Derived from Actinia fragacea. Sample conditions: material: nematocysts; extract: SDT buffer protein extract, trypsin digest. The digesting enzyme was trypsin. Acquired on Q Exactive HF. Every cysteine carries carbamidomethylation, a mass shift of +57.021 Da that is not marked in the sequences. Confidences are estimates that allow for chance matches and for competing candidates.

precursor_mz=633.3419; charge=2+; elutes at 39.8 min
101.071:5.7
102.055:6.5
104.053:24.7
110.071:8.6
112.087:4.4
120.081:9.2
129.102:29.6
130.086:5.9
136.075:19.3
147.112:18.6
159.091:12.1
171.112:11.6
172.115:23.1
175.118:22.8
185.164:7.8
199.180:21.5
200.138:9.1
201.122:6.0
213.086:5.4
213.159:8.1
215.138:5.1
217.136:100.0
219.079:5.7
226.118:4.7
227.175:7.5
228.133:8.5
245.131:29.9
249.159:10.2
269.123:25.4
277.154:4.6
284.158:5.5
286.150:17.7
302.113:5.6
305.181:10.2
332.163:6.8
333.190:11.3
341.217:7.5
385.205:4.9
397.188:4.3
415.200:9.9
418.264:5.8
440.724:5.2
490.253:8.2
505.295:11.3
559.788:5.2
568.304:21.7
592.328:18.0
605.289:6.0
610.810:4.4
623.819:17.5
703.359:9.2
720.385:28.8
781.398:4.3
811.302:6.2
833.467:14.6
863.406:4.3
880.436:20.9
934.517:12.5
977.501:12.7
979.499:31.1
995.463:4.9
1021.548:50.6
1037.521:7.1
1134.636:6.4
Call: MLSTIQSSLSAK
Probability correct: 99%
Mods: none; Molecular formula: C53H96N14O19S; Error: -0.3 ppm; Intensity explained: 49%; Neutral mass: 1264.669 Da
Peak labels: 147.112: y1 +K | 305.181: y3 +SA | 418.264: y4 +L | 505.295: y5 +S | 592.328: y6 +S | 720.385: y7 +Q | 833.467: y8 +I | 934.517: y9 +T | 1021.548: y10 +S | 1134.636: y11 +L | 245.131: b2 +ML | 332.163: b3 +S | 129.102: y1-H2O | 130.086: y1-NH3 | 200.138: y2-H2O | 201.122: y2-NH3 | 703.359: y7-NH3 | 415.200: b4-H2O | 217.136: a2 | 215.138: internal-TI | 101.071: imm Q | 104.053: imm M